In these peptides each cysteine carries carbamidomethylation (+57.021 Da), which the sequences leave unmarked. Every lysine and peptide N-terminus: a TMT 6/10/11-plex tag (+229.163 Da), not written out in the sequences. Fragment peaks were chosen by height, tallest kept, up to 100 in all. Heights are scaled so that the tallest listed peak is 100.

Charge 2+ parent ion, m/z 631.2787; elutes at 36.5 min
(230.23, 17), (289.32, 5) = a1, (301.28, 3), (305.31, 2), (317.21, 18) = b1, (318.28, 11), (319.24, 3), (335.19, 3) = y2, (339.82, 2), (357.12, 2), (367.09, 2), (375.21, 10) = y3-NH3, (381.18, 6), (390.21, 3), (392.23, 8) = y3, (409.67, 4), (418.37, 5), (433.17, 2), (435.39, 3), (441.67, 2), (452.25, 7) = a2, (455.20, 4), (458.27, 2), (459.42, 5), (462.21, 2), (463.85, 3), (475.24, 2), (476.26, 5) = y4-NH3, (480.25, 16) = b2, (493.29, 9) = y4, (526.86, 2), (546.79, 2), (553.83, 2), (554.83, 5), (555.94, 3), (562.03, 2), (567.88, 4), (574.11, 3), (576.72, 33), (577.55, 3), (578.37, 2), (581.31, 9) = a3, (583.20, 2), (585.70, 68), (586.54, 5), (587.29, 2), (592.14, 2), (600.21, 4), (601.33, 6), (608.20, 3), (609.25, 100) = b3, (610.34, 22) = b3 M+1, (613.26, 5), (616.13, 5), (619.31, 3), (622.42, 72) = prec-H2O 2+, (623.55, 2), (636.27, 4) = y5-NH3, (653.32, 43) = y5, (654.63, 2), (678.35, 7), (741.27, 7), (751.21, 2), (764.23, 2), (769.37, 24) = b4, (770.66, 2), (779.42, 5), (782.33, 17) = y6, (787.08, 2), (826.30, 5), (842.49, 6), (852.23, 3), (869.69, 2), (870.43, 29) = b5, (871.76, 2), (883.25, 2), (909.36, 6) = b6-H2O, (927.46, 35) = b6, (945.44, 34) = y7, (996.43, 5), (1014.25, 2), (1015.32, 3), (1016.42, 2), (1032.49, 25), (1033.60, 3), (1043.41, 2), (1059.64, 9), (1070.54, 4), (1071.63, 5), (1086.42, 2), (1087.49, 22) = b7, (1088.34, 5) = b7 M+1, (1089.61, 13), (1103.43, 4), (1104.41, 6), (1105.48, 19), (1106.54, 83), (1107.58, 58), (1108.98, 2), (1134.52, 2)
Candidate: SYECTGCR, high
Calculated monoisotopic mass: 1260.5430 Da; Backbone bonds with an ion: 7 of 7; Taxon: Paratrimastix pyriformis; Order not fixed by the main ion series: none

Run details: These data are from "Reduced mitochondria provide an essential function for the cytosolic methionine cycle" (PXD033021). The sample material stems from Paratrimastix pyriformis. Experimental condition: material: cells; tmt channels: differential centrifugation subcellular fractions (LOPIT). The proteins were cleaved with trypsin. Spectra were recorded on Orbitrap Fusion using CID fragmentation. Low-resolution MS/MS; allow 0.5 m/z on fragment masses.